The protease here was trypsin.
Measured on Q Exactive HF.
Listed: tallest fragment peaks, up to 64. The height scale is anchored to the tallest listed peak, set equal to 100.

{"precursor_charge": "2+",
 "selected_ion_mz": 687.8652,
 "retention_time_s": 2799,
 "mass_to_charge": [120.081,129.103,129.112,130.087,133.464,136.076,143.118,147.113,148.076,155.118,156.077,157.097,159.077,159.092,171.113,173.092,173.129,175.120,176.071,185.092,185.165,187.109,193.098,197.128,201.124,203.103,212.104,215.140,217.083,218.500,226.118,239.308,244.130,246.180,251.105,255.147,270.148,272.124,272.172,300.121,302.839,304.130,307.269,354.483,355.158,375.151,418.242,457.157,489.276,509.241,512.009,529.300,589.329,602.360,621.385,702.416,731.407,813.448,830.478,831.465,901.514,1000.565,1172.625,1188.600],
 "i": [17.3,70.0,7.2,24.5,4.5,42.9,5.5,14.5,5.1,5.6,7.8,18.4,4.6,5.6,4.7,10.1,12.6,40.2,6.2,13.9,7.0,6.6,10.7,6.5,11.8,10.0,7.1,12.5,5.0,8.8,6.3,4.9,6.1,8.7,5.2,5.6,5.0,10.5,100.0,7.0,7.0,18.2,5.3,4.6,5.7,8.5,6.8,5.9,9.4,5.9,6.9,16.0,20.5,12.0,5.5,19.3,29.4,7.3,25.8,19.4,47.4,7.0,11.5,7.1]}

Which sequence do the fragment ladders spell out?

The precursor is at m/z 687.8652, its charge is 2+, and its neutral mass is 1373.716 Da.

Reading from the C-terminal end, the y series starts at water plus a proton (19.018):
y1 175.120: +156.102 = R
y(n) 418.242: +243.122 = a gap consistent with D + K, or R + S
y(n) 489.276: +71.034 = A
y(n) 602.360: +113.084 = L/I
y(n) 731.407: +129.047 = E
y(n) 830.478: +99.071 = V
y(n) 901.514: +71.036 = A
y(n) 1000.565: +99.051 = V
y(n) 1172.625: +172.060 = a gap consistent with D + G
Subtract the last y ion from the whole peptide (MH+): 202.10 = tentatively T + T

Here is the b series, read from the N-terminus and starting from a proton (1.007):
b2 203.103: +202.096 = a gap consistent with A + M, or C + V, or T + T
b4 375.151: +172.048 = a gap consistent with D + G

Combined: [202.096][172.048]VAVELA[243.122]R. These steps give only the mass of each gap. L is written for L/I.

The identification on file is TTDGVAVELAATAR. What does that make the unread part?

- TT: calculated 202.095, observed 202.096
- DG: calculated 172.048, observed 172.048
- ATA: calculated 243.122, observed 243.122
Its calculated mass is 1373.715 Da, and the precursor gives 1373.716.

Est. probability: 99%
Labelled peaks: 129.112 immonium R; 175.120 y1+; 185.092 b2-H2O+; 203.103 b2+; 226.118 int AAT-H2O; 244.130 int AAT; 272.124 int DGV; 300.121 b3-H2O+; 375.151 b4+; 418.242 y4+; 489.276 y5+; 529.300 y11++; 602.360 y6+; 731.407 y7+; 813.448 y8-NH3+; 830.478 y8+; 901.514 y9+; 1000.565 y10+; 1172.625 y12+